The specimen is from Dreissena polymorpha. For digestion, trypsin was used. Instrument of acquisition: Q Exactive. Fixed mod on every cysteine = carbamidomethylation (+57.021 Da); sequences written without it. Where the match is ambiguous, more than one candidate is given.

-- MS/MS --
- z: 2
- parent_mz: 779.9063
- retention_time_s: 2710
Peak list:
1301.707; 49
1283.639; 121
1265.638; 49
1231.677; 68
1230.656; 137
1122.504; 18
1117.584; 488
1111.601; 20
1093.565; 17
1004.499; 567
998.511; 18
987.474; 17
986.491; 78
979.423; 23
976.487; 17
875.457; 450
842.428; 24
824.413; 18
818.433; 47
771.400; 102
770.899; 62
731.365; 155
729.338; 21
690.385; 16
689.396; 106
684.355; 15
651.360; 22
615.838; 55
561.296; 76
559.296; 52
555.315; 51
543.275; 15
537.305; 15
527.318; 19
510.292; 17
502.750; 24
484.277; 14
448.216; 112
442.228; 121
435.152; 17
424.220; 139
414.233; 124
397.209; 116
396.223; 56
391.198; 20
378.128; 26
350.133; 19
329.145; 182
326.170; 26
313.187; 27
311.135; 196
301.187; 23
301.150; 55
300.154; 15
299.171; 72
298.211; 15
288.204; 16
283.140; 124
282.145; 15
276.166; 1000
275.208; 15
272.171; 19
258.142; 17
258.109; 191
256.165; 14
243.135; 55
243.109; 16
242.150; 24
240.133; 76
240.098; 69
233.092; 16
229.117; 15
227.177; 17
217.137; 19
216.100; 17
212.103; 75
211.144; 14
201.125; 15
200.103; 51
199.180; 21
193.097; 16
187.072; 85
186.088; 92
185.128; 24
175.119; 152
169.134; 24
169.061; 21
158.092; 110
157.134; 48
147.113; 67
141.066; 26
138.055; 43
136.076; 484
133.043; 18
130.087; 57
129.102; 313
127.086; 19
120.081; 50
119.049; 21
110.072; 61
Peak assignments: 157.134 [internal AL-CO]; 158.092 [y1-NH3]; 169.061 [b2-H2O]; 175.119 [y1]; 185.128 [internal AL]; 187.072 [b2]; 199.180 [internal LL-CO]; 200.103 [internal GAA]; 227.177 [internal LL]; 240.098 [b3-H2O]; 240.133 [internal EK-H2O]; 243.135 [internal LE]; 256.165 [internal AAL]; 258.109 [b3]; 258.142 [internal EK]; 276.166 [y2]; 282.145 [internal LEG-H2O]; 298.211 [internal ALL]; 300.154 [internal LEG]; 301.150 [a4]; 311.135 [b4-H2O]; 313.187 [internal GAAL]; 329.145 [b4]; 391.198 [y3]; 414.233 [a5]; 424.220 [b5-H2O]; 442.228 [b5]; 448.216 [y4]; 502.750 [y9(2+)]; 527.318 [a6]; 537.305 [b6-H2O]; 555.315 [b6]; 559.296 [y10(2+)]; 561.296 [y5]; 615.838 [y11(2+)]; 651.360 [y12(2+)]; 684.355 [b7]; 689.396 [y6]; 770.899 [p-H2O(2+)]; 771.400 [p-NH3(2+)]; 818.433 [y7]; 875.457 [y8]; 986.491 [y9-H2O]; 987.474 [y9-NH3]; 998.511 [b10]; 1004.499 [y9]; 1111.601 [b11]; 1117.584 [y10]; 1230.656 [y11]; 1265.638 [b13-H2O]; 1283.639 [b13]; 1301.707 [y12]
Rank 1: EGAALLEGEKLGDTR, secure, 99%
PTMs: none; Calculated mass: 1557.7999 Da; Source protein: Uncharacterized protein (DPMN_130614, A0A9D4HBB2); Measured neutral mass: 1557.798 Da; Residues the ladder does not order: E1-G2